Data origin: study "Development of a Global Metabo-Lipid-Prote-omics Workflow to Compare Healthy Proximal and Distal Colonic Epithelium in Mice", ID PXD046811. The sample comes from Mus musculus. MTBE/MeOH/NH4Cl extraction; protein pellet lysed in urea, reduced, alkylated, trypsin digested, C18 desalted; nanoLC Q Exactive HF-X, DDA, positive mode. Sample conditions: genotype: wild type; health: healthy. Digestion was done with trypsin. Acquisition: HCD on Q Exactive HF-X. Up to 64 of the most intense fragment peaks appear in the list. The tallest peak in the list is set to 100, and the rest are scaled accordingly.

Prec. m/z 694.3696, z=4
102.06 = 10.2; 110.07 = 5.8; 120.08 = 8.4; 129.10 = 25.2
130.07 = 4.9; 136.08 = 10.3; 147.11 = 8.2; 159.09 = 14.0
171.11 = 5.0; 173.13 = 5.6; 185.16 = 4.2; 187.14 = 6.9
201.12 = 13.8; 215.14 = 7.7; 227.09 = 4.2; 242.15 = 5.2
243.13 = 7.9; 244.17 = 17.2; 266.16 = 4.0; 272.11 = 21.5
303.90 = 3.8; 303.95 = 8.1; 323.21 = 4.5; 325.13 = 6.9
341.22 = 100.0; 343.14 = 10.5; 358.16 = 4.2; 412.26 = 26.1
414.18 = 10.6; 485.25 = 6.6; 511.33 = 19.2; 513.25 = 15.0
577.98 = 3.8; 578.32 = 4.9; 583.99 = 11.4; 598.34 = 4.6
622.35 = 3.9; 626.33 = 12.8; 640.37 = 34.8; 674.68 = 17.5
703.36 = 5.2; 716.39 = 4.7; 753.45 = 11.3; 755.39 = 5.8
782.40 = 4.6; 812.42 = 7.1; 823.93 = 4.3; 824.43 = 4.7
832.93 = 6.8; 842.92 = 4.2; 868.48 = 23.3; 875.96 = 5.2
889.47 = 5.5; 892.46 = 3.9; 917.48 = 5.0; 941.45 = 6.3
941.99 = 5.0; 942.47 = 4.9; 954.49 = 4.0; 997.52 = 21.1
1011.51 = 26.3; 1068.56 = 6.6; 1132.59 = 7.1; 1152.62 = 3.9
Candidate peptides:
1. C[+39.9949]KAAVLWELHKPFTIEDIEVAPPK [0.75]
Measured neutral mass: 2773.449 Da
Ions assigned:
* 341.22 = y3
* 640.37 = y6
* 1011.51 = b17^2
* 412.26 = y4
* 129.10 = y1-H2O
* 868.48 = y8
* 272.11 = b2
* 997.52 = y9
* 511.33 = y5
* 674.68 = b17^3
* 244.17 = y2
* 513.25 = b5
* 159.09 = immonium W
* 626.33 = b6
* 753.45 = y7
* 414.18 = b4
* 343.14 = b3
* 102.06 = immonium E
* 120.08 = immonium F
* 147.11 = y1
* 243.13 = internal EL
* 215.14 = internal TI
* 812.42 = b7
* 1132.59 = b19^2
* 187.14 = internal TI-CO
* 325.13 = b3-H2O
* 832.93 = b14^2
* 485.25 = a5
* 941.45 = b8
* 110.07 = immonium H
* 755.39 = b19^3
* 889.47 = b15^2
* 242.15 = internal AAV
* 171.11 = y3^2
* 824.43 = b14-NH3^2
* 782.40 = b13^2
* 598.34 = a6
* 323.21 = y3-H2O
* 823.93 = b14-H2O^2
* 358.16 = internal IED
* 266.16 = internal HK
* 622.35 = y6-H2O